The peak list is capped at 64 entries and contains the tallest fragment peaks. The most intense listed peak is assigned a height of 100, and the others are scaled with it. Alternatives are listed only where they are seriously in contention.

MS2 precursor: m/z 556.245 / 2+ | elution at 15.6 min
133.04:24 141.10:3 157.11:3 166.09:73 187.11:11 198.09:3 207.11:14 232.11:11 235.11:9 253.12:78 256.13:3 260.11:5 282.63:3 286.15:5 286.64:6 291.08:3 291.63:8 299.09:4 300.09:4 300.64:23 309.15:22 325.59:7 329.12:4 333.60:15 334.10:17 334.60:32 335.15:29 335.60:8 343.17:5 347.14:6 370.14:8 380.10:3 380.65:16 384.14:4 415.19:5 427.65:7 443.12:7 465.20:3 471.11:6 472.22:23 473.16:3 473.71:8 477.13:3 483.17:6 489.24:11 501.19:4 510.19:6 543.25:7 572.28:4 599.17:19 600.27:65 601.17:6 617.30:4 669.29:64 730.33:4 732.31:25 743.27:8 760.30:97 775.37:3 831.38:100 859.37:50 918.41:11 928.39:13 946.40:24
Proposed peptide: [Carbamidomethyl]-REEQC[Carbamidomethyl]VSF, unlikely, 35%; else RE[Carbamidomethyl]EQC[Carbamidomethyl]VSF, unlikely, 20%; else REE[Carbamidomethyl]QC[Carbamidomethyl]VSF, unlikely, 20%
Observed mass: 1110.475 Da
Marked peaks for the leading candidate: y1 166.09, y2 253.12, b2 343.17, b3 472.22, b4 600.27, b4++ 300.64, b5 760.30, b5++ 380.65, b6 859.37, b7 946.40, b7++ 473.71, y2-H2O 235.11, b4-H2O++ 291.63, b5-NH3 743.27, b7-H2O 928.39, b7-NH3++ 465.20, a4 572.28, a5 732.31, a6 831.38, a7 918.41, int. VS 187.11, int. C[Carbamidomethyl]V-CO 232.11, int. C[Carbamidomethyl]V 260.11, int. C[Carbamidomethyl]VS-H2O 329.12, int. C[Carbamidomethyl]VS 347.14, immonium C(cam) 133.04

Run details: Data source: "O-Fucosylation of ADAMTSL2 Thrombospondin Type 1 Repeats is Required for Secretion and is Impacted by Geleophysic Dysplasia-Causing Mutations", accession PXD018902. This sample is of Mus musculus origin. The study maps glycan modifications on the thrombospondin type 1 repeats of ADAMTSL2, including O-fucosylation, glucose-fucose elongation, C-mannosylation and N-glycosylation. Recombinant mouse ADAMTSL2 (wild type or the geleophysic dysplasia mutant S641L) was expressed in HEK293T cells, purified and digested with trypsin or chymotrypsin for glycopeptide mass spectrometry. Sample conditions: strain: HEK293T (expression host); material: purified recombinant ADAMTSL2-Myc-6xHis protein. Protease used: chymotrypsin. Which instrument and fragmentation? Q Exactive and HCD.